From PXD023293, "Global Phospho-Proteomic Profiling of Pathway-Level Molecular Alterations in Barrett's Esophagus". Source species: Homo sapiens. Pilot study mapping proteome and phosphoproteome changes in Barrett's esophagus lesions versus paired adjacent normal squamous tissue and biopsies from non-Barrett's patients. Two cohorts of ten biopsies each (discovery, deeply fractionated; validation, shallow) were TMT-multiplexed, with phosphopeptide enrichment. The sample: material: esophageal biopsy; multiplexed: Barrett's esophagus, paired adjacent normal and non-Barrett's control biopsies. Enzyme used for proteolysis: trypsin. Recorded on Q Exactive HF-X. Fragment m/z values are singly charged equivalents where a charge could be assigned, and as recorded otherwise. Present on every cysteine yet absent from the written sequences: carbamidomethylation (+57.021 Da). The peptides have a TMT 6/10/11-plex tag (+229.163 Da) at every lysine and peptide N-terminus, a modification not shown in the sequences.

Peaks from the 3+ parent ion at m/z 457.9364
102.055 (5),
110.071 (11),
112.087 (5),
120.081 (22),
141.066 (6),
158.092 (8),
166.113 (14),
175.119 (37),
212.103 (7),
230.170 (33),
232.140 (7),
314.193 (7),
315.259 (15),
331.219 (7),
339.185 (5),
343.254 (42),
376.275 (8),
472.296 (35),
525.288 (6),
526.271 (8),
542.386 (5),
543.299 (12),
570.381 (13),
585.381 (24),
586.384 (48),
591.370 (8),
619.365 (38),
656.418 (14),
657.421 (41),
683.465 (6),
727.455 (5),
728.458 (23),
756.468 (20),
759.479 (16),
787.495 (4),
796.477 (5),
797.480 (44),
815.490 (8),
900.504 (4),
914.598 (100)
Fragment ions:
m/z 175.12: y1 +R
m/z 331.22: y2 +R
m/z 166.11: y2++
m/z 543.30: y4 +PD
m/z 900.50: y7 +FPL
m/z 343.25: b1 +I
m/z 472.30: b2 +E
m/z 619.37: b3 +F
m/z 158.09: y1-NH3
m/z 314.19: y2-NH3
m/z 525.29: y4-H2O
m/z 526.27: y4-NH3
m/z 315.26: a1
m/z 591.37: a3
m/z 102.06: imm. E
m/z 112.09: imm. R-NH3
m/z 120.08: imm. F
m/z 230.17: cleaved tag
Peptide: IEFPLPDRR
Assignment confidence: 99%
Mods: only the fixed ones
Monoisotopic mass: 1370.7873 Da
Precursor mass error: +0.0 ppm
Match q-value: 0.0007
Protein match: 26S proteasome regulatory subunit 6B (PSMC4, P43686)
Precursor neutral mass: 1370.787 Da
Stretches of unproven order: P4-L5, P6-D7